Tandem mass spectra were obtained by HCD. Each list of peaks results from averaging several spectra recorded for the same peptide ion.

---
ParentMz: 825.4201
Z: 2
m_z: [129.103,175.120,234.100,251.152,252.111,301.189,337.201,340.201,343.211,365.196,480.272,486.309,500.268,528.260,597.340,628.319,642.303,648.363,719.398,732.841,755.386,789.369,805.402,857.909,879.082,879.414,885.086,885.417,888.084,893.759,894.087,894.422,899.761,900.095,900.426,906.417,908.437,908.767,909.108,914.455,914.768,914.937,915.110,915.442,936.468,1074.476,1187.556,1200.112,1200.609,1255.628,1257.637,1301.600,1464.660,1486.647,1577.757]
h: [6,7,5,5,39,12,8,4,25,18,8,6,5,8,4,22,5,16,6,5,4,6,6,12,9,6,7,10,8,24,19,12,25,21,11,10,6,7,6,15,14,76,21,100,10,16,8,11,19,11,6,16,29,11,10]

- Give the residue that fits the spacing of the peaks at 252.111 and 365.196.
  The distance between the peaks is 113.085, which fits the residue mass of leucine or isoleucine (L/I), 113.084.

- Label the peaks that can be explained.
  175.120 y1, 234.100 b3-H2O, 252.111 b3, 337.201 a4, 343.211 y3, 365.196 b4, 480.272 y4, 500.268 a5, 528.260 b5, 642.303 b6, 755.386 b7

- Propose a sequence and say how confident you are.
  GGHIYNIC(+57.02)ALAHPAR
How sure: almost certain

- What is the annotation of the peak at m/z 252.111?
  The peak at m/z 252.111 comes from b3, that is, the first 3 residues (GGH), charge 1+.

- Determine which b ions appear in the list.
  b3, b4, b5, b6 and b7.

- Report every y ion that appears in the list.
  y1, y3 and y4.